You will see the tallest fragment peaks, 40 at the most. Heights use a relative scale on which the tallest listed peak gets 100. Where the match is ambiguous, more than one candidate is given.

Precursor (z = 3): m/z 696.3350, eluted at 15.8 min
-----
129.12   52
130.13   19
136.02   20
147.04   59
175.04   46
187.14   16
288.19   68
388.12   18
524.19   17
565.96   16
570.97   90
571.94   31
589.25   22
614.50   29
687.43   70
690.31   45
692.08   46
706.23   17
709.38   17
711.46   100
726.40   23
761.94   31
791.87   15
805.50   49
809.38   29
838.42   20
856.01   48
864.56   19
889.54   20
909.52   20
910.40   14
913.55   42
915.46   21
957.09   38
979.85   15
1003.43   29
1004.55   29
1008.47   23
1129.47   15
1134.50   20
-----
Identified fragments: 288.19 -> y(2), 589.25 -> y(5), 726.40 -> y(6), 711.46 -> y(12)++, 761.94 -> y(13)++, 805.50 -> y(14)++, 856.01 -> y(15)++, 570.97 -> y(15)+++, 913.55 -> y(16)++, 1134.50 -> b(11), 709.38 -> y(6)-NH3, 1003.43 -> b(10)-H2O, 147.04 -> a(2), 175.04 -> b(2) or y(1), 957.09 -> y(17)++ or b(18)++, 690.31 -> parent-H2O+++
Leading candidate: SSSDTSTPEELKVHEGDLR - 0.99
Mods: none | Share of listed intensity explained: 55% | Bonds covered: 9 of 18 | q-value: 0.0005 | Measured neutral mass: 2085.983 Da | Residues the ladder does not order: P8-L11, K12-V13, E15-D17, L18-R19

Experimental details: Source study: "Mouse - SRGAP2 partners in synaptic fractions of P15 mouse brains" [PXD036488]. This sample is of Mus musculus origin. Enzyme used for proteolysis: trypsin. MS2 spectra: HCD, acquired on Orbitrap Fusion. Low-resolution MS/MS; allow 0.5 m/z on fragment masses.